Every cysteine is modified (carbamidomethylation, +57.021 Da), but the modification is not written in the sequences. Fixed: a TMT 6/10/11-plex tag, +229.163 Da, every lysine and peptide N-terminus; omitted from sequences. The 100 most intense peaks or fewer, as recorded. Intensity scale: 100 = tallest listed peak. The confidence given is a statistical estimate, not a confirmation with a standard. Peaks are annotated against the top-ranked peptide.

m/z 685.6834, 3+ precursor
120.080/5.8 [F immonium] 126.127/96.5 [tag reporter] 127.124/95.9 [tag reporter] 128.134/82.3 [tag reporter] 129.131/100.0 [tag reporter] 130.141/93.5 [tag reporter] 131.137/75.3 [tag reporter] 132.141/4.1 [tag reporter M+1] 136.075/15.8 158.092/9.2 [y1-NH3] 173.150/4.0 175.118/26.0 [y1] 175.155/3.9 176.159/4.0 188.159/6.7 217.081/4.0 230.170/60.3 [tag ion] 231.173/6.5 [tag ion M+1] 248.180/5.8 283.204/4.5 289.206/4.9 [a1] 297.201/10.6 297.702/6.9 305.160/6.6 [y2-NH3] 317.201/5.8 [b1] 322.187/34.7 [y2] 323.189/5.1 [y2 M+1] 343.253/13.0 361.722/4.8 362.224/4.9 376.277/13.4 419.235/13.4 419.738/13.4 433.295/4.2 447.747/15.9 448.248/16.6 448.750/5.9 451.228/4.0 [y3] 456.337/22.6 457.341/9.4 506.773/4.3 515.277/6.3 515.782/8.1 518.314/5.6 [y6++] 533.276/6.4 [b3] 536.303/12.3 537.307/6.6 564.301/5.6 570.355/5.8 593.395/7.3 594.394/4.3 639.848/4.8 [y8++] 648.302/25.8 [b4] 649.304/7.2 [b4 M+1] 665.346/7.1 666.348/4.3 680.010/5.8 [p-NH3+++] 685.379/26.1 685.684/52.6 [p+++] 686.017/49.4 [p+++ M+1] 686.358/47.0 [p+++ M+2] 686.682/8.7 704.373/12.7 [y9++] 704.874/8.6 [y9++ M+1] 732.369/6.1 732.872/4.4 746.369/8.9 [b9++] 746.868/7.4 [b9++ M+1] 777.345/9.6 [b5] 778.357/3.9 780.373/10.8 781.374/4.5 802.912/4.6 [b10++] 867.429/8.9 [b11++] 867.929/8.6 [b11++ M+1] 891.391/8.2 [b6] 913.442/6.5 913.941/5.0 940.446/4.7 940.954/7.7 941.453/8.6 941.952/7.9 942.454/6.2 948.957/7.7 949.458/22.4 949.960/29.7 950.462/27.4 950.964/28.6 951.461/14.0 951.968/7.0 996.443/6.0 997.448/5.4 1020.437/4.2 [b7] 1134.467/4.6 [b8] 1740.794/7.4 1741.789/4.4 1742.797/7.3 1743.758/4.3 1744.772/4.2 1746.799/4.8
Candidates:
1. SSEDENENKIEFR - firm, 99%
Molecular formula: C81[13C]8H141N21[15N]2O32
Monoisotopic mass: 2054.0322 Da
Precursor mass error: -1.9 ppm
Explained intensity: 64%
Bond coverage: 11 of 12
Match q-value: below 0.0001
From protein: BTB/POZ domain-containing protein KCTD3 (KCTD3, Q9Y597)
Protein positions: 742-754
Precursor neutral mass: 2054.028 Da
Order taken from the database: S2-E3

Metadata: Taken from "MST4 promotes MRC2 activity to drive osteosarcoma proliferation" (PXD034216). The sample material stems from Homo sapiens. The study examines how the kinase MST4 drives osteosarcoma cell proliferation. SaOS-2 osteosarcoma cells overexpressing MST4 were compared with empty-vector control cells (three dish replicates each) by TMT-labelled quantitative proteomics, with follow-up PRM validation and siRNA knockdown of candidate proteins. Sample details: strain: SaOS-2; material: osteosarcoma cells; tmt mix: MST4 overexpression and empty vector control, three replicates each. Digestion protease: trypsin. Precursors were fragmented using HCD; instrument: Orbitrap Fusion.